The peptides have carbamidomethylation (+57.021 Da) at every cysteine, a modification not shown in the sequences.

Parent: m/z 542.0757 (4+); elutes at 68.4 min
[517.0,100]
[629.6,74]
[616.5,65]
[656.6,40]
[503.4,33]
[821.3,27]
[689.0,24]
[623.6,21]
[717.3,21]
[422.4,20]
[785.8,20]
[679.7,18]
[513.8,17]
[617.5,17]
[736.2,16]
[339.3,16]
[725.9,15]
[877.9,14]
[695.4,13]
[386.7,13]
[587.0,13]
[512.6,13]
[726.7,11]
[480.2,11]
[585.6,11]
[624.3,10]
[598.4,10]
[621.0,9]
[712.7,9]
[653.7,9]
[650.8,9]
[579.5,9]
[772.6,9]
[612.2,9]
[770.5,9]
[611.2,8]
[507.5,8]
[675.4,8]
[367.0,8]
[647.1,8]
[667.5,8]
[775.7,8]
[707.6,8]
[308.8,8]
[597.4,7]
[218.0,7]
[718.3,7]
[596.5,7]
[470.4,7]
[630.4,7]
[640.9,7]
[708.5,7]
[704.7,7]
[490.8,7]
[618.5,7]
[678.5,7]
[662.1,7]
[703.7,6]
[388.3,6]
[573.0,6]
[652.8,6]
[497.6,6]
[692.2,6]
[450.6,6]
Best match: TPVNLAVLKLSEQGVLDKLK
Estimated probability: 0.99
Other contenders: none in contention
Molecular formula: C98H173N25O29
Theoretical neutral mass: 2164.2831 Da
Matched intensity: 36%
Backbone bonds with an ion: 11 of 19
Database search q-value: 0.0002
Precursor neutral mass: 2164.274 Da
Peaks accounted for: y3 (388.3) | y4 (503.4) | y5 (616.5) | y5^2 (308.8) | y7 (772.6) | y12^2 (679.7) | y13^2 (736.2) | y14^2 (785.8) | y15^2 (821.3) | y16^2 (877.9) | y16^3 (585.6) | y18^3 (656.6) | b6 (596.5) | b7 (695.4) | b14^2 (725.9) | b15^2 (775.7) | y5-H2O (598.4) | b7-NH3 (678.5) | y5 13C (617.5)

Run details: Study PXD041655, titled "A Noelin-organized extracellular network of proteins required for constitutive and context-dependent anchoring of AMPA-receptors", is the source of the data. Species in the dataset: Mus musculus and Rattus norvegicus. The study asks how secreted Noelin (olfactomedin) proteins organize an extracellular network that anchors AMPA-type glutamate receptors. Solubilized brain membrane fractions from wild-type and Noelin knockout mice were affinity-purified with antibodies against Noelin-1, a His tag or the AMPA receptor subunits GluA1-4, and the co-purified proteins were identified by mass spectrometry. Cleaved with trypsin. The fragmentation method was CID. Low-resolution MS/MS; allow 0.5 m/z on fragment masses.